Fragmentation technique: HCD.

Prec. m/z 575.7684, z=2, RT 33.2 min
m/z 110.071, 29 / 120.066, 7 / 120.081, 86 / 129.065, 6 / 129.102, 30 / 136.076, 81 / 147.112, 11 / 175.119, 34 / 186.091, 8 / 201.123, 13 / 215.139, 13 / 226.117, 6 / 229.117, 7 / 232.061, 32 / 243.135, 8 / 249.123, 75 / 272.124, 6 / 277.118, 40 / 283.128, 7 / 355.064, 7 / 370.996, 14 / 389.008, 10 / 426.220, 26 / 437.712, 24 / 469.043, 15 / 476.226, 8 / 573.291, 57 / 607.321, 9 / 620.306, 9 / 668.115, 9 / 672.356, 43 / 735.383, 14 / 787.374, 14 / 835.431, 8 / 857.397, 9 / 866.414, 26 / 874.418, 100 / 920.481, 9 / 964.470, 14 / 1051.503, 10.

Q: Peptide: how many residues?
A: Length: 9 residues.

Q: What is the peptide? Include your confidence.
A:
  FESDVFHNR, 99%

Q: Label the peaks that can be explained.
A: 110.071 -> immonium H, 120.081 -> immonium F, 175.119 -> y1, 249.123 -> a2, 277.118 -> b2, 426.220 -> y3, 437.712 -> y7^2, 573.291 -> y4, 672.356 -> y5, 857.397 -> y7-NH3, 874.418 -> y7

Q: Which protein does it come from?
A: TRAF-type zinc finger domain-containing protein 1 (TRAFD1, O14545), residues 189 to 197.

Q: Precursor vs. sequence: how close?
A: With a calculated m/z of 575.7674, the error comes to +1.7 ppm.

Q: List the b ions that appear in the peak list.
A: b2.